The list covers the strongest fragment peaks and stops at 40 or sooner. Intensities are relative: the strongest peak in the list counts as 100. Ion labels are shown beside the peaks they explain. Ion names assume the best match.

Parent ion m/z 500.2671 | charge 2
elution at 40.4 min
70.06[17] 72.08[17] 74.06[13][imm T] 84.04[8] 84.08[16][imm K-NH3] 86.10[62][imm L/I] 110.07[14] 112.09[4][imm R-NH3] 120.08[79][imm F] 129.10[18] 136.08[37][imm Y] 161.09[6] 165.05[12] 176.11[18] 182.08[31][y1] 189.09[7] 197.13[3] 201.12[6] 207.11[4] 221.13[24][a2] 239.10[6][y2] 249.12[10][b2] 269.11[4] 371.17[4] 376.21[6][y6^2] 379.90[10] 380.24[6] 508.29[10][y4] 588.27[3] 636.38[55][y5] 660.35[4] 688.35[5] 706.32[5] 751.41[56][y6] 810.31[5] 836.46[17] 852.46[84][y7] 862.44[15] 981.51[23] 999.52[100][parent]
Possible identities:
1) FTDKRIGY: 99%
PTMs: none; Elemental formula: C46H70N12O13; Theoretical neutral mass: 998.5185 Da; Bond coverage: 6 of 7; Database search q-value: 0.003; Protein: AP-1 complex subunit gamma-1 (AP1G1, O43747); Location: 79-86; Observed mass: 998.520 Da; Order taken from the database: R5-I6

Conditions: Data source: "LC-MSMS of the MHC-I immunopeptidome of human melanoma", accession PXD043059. Source species: Homo sapiens. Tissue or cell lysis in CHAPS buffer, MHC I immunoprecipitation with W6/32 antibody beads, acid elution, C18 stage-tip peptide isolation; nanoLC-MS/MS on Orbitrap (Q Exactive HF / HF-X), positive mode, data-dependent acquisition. Experimental condition: extract: MHC class I immunoprecipitated peptides. Prep note: protease digestion skipped.